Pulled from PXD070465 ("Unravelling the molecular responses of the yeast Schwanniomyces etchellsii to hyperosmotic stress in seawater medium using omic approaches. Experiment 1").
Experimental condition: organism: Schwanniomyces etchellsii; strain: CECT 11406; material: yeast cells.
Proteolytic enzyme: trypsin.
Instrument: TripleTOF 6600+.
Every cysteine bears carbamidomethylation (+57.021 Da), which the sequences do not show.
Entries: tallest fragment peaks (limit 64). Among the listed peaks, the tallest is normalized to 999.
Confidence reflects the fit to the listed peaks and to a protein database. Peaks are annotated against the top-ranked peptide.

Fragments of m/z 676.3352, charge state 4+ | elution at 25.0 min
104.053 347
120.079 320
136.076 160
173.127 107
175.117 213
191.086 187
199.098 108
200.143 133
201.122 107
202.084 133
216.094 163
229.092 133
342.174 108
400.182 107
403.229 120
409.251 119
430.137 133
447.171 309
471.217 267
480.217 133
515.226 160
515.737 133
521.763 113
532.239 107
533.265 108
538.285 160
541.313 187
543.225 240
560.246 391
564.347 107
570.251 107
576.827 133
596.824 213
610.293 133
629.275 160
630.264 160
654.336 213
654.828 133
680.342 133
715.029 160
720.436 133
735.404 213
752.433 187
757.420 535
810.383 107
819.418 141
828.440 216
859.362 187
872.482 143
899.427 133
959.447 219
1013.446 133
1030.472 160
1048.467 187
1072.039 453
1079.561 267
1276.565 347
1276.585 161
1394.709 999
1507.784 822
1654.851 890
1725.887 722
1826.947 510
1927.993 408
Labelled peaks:
m/z 175.117: y1
m/z 403.229: y3
m/z 757.420: y6
m/z 1079.561: y9
m/z 596.824: y10 2+
m/z 654.336: y11 2+
m/z 1394.709: y12
m/z 1507.784: y13
m/z 1654.851: y14
m/z 1725.887: y15
m/z 1826.947: y16
m/z 1927.993: y17
m/z 1072.039: y19 2+
m/z 715.029: y19 3+
m/z 447.171: b4
m/z 560.246: b5
m/z 1048.467: b10
m/z 819.418: y14-NH3 2+
m/z 430.137: b4-NH3
m/z 543.225: b5-NH3
m/z 629.275: b6-H2O
m/z 859.362: b8-NH3
m/z 1030.472: b10-H2O
m/z 191.086: a2
m/z 173.127: int. IS-CO
m/z 201.122: int. IS
m/z 202.084: int. SN
m/z 229.092: int. NN
m/z 342.174: int. NNI
m/z 480.217: int. DINH
m/z 104.053: M immonium
m/z 120.079: F immonium
Top hit: MSNNISQTTAFISDINHAPKEIDR [very high]
Elemental formula: C114H184N34O40S; Error: -0.5 ppm; Backbone bonds with an ion: 14 of 23; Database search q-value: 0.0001; Precursor neutral mass: 2701.312 Da